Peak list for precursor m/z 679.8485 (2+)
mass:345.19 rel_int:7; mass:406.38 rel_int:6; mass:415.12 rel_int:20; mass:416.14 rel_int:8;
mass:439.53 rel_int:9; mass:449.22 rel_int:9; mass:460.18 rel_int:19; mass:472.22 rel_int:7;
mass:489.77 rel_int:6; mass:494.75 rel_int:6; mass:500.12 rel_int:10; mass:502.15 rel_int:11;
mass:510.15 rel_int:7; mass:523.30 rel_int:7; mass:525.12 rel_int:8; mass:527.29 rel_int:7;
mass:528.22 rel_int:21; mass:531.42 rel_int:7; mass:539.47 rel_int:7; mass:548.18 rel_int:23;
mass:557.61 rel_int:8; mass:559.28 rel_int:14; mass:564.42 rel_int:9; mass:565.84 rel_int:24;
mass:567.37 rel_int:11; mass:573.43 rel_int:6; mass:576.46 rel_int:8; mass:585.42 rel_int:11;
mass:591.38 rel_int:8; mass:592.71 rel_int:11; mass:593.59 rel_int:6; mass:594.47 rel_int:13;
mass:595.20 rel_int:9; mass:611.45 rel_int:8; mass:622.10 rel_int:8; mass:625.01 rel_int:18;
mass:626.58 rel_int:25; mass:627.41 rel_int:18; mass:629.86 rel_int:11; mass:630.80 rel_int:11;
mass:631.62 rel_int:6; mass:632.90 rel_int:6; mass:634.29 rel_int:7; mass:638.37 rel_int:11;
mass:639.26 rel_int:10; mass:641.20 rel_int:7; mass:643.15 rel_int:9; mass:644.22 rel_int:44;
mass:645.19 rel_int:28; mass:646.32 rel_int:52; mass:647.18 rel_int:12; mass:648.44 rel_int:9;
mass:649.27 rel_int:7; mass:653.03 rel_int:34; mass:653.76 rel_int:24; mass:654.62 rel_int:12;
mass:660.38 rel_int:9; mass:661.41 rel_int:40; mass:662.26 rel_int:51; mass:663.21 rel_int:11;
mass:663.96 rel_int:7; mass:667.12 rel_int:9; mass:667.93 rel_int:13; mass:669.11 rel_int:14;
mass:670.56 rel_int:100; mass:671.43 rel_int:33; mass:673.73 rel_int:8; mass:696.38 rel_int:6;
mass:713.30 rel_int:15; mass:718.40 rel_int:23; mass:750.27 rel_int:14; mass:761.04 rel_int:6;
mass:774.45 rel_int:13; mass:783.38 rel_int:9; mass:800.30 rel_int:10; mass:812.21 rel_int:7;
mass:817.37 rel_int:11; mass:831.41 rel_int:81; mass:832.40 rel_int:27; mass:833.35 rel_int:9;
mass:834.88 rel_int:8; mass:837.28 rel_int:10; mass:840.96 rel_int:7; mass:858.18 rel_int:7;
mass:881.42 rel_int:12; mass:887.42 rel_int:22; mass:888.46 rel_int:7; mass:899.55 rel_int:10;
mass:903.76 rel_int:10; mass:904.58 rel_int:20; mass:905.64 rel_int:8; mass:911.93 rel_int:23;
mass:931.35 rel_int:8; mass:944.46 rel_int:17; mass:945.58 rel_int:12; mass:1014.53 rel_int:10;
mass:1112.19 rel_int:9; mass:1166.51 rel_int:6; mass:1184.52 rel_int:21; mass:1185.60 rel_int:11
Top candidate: GIDEIGQSVDAVR - secure, 99%
Formula: C56H95N17O22 | Theoretical neutral mass: 1357.6838 Da | Precursor error: -1.0 ppm | Share of listed intensity explained: 33% | Cleavages seen: 8 of 12 | Neutral mass: 1357.682 Da | Peptide ends: one end was not made by the enzyme
Peak assignments: 345.19 [y3], 415.12 [b4], 460.18 [y4], 510.15 [b5-H2O], 528.22 [b5], 559.28 [y5], 646.32 [y6], 647.18 [y6 isotope], 670.56 [p-H2O++], 696.38 [b7-NH3], 713.30 [b7], 774.45 [y7], 800.30 [b8], 831.41 [y8], 832.40 [y8 isotope], 881.42 [b9-H2O], 944.46 [y9], 945.58 [y9 isotope], 1166.51 [b12-H2O], 1184.52 [b12], 1185.60 [b12 isotope]

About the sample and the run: Cleaved with trypsin. Precursors were fragmented using CID. Low-resolution MS/MS; allow 0.5 m/z on fragment masses.